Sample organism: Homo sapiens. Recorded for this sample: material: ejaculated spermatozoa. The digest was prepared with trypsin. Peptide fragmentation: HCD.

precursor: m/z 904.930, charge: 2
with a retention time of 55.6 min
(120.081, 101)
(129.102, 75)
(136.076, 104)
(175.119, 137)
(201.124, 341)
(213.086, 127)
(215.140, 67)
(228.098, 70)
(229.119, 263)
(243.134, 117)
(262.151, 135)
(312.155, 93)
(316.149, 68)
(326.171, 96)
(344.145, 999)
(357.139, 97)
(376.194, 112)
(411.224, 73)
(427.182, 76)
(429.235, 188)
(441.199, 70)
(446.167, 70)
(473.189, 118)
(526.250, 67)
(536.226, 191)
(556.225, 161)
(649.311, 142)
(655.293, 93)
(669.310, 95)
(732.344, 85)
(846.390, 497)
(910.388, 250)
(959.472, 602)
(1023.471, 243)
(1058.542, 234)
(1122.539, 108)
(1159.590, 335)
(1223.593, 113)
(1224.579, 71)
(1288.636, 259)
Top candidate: IDDIETVINM[+15.9949]LC[+57.0215]NSR [very high, 99%]
Modifications: oxidation on M10 and carbamidomethylation on C12
Calculated mass: 1807.8444 Da
Matched intensity: 77%
Organism: Homo sapiens
Observed mass: 1807.845 Da
Fragment annotation: 175.119 [y1] | 262.151 [y2] | 376.194 [y3] | 536.226 [y4] | 649.311 [y5] | 910.388 [y7] | 1023.471 [y8] | 1122.539 [y9] | 1223.593 [y10] | 229.119 [b2] | 344.145 [b3] | 732.344 [y6-CH4SO] | 846.390 [y7-CH4SO] | 959.472 [y8-CH4SO] | 1058.542 [y9-CH4SO] | 1159.590 [y10-CH4SO] | 1288.636 [y11-CH4SO] | 669.310 [b6-H2O] | 201.124 [a2] | 316.149 [a3] | 215.140 [internal IE-CO] | 243.134 [internal IE] | 473.189 [internal DDIE]